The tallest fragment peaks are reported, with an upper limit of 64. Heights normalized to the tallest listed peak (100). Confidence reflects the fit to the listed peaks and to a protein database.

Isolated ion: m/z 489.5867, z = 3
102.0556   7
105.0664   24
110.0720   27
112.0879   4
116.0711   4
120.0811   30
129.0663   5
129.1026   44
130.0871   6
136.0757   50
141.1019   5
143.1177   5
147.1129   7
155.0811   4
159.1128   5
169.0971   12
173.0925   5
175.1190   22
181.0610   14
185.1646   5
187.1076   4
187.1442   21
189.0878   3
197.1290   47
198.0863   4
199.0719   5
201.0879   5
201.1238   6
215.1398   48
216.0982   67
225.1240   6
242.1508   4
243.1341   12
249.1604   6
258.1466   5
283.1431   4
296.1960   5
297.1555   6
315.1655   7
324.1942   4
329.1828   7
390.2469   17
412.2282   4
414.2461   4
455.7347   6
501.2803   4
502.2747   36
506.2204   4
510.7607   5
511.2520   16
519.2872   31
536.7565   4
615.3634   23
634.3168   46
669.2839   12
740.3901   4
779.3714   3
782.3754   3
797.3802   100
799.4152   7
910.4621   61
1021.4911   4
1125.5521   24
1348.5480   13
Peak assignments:
y1: 147.1129
y3: 390.2469
y4: 519.2872
y5: 634.3168
y6: 797.3802
y7: 910.4621
y7++: 455.7347
y9: 1125.5521
b2: 243.1341
y1-H2O: 129.1026
y1-NH3: 130.0871
y4-H2O: 501.2803
y6-H2O: 779.3714
y8-NH3: 1021.4911
y8-H2O++: 510.7607
y8-NH3++: 511.2520
b2-H2O: 225.1240
b3-H2O: 324.1942
a1: 102.0556
a2: 215.1398
int(VS-CO): 159.1128
int(VS-H2O): 169.0971
int(VS): 187.1076
int(SQ-H2O): 198.0863
int(SQ): 216.0982
int(QI): 242.1508
int(VSQ-H2O): 297.1555
int(VSQ): 315.1655
int(SQI): 329.1828
Imm-R-NH3: 112.0879
Imm-Y: 136.0757
Likeliest peptide: ELVSQIYDESRK, probability 0.99
Mass error: -2.0 ppm; Share of listed intensity explained: 63%; Bonds covered: 8 of 11; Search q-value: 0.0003; Measured neutral mass: 1465.738 Da; Order not fixed by the main ion series: E1-L2, S4-Q5, S10-R11

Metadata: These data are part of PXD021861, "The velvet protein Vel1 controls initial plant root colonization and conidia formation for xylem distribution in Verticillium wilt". Organism of origin: Verticillium dahliae JR2. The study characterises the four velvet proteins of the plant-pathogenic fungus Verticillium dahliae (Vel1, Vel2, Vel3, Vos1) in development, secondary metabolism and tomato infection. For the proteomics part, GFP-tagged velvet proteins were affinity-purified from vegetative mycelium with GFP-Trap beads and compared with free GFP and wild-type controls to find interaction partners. Experimental condition: strain: JR2; material: mycelium; medium: potato dextrose medium; time: 72 h growth; extract: GFP-Trap affinity pull-down. Proteins were digested with trypsin. The spectra were recorded on Q Exactive HF. Fragment peaks have been charge-reduced to 1+ wherever their charge could be determined.